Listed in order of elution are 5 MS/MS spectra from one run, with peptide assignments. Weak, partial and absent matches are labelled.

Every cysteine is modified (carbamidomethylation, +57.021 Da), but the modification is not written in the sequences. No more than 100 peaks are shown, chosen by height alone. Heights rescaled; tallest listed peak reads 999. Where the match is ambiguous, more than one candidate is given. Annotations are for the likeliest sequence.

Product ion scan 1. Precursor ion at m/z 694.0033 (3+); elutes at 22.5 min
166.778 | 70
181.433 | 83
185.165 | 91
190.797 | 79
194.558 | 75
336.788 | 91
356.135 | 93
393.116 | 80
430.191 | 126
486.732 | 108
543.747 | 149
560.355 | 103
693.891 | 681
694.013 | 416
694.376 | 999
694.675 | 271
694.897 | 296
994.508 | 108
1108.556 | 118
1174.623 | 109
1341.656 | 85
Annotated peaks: y9 = 994.508; y10 +N = 1108.556; b7++ = 430.191; b8++ +I = 486.732; b9++ +N = 543.747; y12-NH3 = 1341.656
Best hit: RSDAYEHINPDLVGNHSR
Probability correct: 0.60
Other contenders: something else (confidence 0.40)

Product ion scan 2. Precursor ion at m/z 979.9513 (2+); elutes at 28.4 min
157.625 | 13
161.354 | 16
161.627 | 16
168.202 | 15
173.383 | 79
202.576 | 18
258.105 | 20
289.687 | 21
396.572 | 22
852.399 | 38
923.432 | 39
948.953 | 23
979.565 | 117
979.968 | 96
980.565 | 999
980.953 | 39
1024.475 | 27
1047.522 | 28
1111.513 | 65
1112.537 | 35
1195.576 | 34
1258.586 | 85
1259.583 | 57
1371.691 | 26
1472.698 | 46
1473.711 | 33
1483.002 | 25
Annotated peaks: y9 = 852.399; y10 +A = 923.432; y11 +T = 1024.475; y12 +S = 1111.513; y13 +F = 1258.586; y14 +L = 1371.691; y15 +T = 1472.698; y13 isotope = 1259.583; y15 isotope = 1473.711
Best hit: APSCATLFSTASSGNM[Oxidation]GVGK
Probability correct: 0.90
Bond coverage: 7 of 19

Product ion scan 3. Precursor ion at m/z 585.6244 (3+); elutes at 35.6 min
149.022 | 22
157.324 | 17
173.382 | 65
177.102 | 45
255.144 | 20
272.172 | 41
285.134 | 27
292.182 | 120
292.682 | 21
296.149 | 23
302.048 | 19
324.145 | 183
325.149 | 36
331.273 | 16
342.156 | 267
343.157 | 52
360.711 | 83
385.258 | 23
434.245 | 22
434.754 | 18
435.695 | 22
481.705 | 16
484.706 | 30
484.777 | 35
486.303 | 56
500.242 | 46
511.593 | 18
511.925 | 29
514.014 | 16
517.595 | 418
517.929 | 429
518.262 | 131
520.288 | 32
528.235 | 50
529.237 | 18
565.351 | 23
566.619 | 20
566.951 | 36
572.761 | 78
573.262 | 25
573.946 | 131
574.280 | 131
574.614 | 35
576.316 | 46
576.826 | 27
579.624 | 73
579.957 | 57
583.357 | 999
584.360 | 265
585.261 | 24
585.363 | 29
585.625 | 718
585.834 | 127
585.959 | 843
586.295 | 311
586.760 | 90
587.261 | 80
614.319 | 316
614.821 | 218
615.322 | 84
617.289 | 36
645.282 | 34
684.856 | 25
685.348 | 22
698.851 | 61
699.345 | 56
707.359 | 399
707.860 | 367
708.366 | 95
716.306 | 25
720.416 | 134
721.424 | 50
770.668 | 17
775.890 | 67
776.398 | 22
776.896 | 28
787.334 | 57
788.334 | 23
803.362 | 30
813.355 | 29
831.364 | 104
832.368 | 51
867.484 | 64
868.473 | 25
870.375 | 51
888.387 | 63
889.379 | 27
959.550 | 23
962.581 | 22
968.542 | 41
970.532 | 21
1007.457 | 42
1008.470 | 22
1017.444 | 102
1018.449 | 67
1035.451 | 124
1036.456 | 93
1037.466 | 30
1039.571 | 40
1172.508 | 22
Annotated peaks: y2 +PR = 272.172; y3 +L = 385.258; y4 +T = 486.303; y5 +P = 583.357; y5++ = 292.182; y6 +H = 720.416; y6++ = 360.711; y7 +F = 867.484; y7++ = 434.245; y8 +T = 968.542; y9 +A = 1039.571; y9++ = 520.288; y11++ +GM = 614.319; y12++ +W = 707.359; y13++ +H = 775.890; y13+++ = 517.595; y14+++ +F = 566.619; b3 +GFH = 342.156; b4 +W = 528.235; b6 +GM = 716.306; b7 +A = 787.334; b8 +T = 888.387; b9 +F = 1035.451; b10 +H = 1172.508; y2-NH3 = 255.144; y5-H2O = 565.351; y12-NH3++ = 698.851; b3-H2O = 324.145; b8-H2O = 870.375; b8-H2O++ = 435.695; b9-H2O = 1017.444; a2 = 177.102; a4 = 500.242; a9 = 1007.457; precursor-H2O+++ = 579.624; precursor+++ = 585.625; internal FH = 285.134; y5++ isotope = 292.682; b3-H2O isotope = 325.149; b3 isotope = 343.157; y13+++ isotope = 517.929; y13+++ 2nd isotope = 518.262; b4 isotope = 529.237; y14+++ isotope = 566.951; precursor-H2O+++ isotope = 579.957; y5 isotope = 584.360; y5 2nd isotope = 585.363; precursor+++ isotope = 585.959; precursor+++ 2nd isotope = 586.295; y11++ isotope = 614.821; y11++ 2nd isotope = 615.322; y12++ isotope = 707.860; y12++ 2nd isotope = 708.366; y6 isotope = 721.424; y13++ isotope = 776.398; y13++ 2nd isotope = 776.896; b7 isotope = 788.334; b9-H2O isotope = 1018.449; b9 isotope = 1036.456; b9 2nd isotope = 1037.466
Best hit: GFHWGMATFHPTLPR
Probability correct: 0.99
Bond coverage: 12 of 14

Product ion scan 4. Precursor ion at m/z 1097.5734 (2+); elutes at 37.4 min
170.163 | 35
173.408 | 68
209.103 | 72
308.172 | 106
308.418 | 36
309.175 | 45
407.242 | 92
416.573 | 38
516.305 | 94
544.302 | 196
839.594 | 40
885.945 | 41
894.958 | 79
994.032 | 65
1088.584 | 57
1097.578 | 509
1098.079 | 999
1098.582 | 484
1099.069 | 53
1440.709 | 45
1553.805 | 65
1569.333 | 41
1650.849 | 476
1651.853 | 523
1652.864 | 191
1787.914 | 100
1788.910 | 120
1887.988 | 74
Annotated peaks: y12 = 1440.709; y13 +I = 1553.805; y14 +P = 1650.849; y15 +H = 1787.914; b2 +AH = 209.103; b3 +V = 308.172; b4 +V = 407.242; b5 +H = 544.302; y15-NH3++ = 885.945; a5 = 516.305; precursor-H2O++ = 1088.584; precursor++ = 1097.578; b3 isotope = 309.175; precursor++ isotope = 1098.079; precursor++ 2nd isotope = 1098.582; y14 isotope = 1651.853; y14 2nd isotope = 1652.864; y15 isotope = 1788.910
Best hit: AHVVHPISALQSEYSLWTR
Probability correct: 0.90
Bond coverage: 6 of 18

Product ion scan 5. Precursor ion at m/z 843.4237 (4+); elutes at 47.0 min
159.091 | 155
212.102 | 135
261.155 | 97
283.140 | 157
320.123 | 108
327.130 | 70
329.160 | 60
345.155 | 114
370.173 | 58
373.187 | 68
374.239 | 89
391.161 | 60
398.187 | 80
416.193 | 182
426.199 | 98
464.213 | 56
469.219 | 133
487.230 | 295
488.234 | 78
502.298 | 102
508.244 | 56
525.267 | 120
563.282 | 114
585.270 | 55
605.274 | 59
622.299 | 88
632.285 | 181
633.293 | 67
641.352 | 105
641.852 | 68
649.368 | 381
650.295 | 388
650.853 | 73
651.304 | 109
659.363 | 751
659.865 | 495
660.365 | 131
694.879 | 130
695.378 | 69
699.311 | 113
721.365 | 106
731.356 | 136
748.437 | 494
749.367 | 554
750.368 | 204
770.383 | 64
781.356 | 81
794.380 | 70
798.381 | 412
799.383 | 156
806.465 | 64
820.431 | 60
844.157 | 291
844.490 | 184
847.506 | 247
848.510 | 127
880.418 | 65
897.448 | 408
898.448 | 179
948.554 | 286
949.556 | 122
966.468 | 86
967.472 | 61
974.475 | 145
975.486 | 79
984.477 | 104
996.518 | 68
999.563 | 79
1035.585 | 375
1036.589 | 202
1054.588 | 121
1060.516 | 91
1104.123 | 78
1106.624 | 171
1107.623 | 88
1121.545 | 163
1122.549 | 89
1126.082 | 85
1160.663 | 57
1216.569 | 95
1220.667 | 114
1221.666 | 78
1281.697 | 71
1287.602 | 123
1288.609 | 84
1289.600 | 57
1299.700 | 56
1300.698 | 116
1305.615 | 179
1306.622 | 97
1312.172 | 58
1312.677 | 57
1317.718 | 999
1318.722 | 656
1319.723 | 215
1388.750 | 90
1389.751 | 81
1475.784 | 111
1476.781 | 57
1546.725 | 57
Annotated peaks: y2 +NK = 261.155; y3 +L = 374.239; y4 +Q = 502.298; y5 +F = 649.368; y6 +V = 748.437; y7 +V = 847.506; y8 +T = 948.554; y9 +S = 1035.585; y10 +A = 1106.624; y11 +N = 1220.667; y12 +P = 1317.718; y12++ = 659.363; y13 +A = 1388.750; y13++ = 694.879; y14 +S = 1475.784; b3 +SAW = 345.155; b4 +A = 416.193; b5 +A = 487.230; b6 +Y = 650.295; b7 +V = 749.367; b10 +PGA = 974.475; b11 +F = 1121.545; b15 = 1546.725; y12-H2O = 1299.700; y12-NH3 = 1300.698; y12-NH3++ = 650.853; b4-H2O = 398.187; b5-H2O = 469.219; b6-H2O = 632.285; b7-H2O = 731.356; a6 = 622.299; a7 = 721.365; internal PN = 212.102; internal APN = 283.140; internal PDN = 327.130; internal AWA = 329.160; internal SAPN = 370.173; internal PGAF = 373.187; internal PDNV = 426.199; internal PDNVV = 525.267; internal PGAFPD = 585.270; Imm-W = 159.091; b5 isotope = 488.234; b6-H2O isotope = 633.293; b6 isotope = 651.304; y12++ isotope = 659.865; y12++ 2nd isotope = 660.365; y13++ isotope = 695.378; b7 isotope = 750.368; y7 isotope = 848.510; y8 isotope = 949.556; b10 isotope = 975.486; y9 isotope = 1036.589; y10 isotope = 1107.623; b11 isotope = 1122.549; y11 isotope = 1221.666; y12 isotope = 1318.722; y12 2nd isotope = 1319.723; y13 isotope = 1389.751; y14 isotope = 1476.781
Best hit: SAWAAYVPGAFPDNVVSYSAPNASTVVFQLNK
Probability correct: 0.99
Bond coverage: 21 of 31

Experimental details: The origin of the sample is Ferrimicrobium acidiphilum DSM 19497. Recorded for this sample: strain: DSM 19497; material: cells. The protease used was trypsin. Fragment spectra were generated by HCD and measured on Orbitrap Fusion.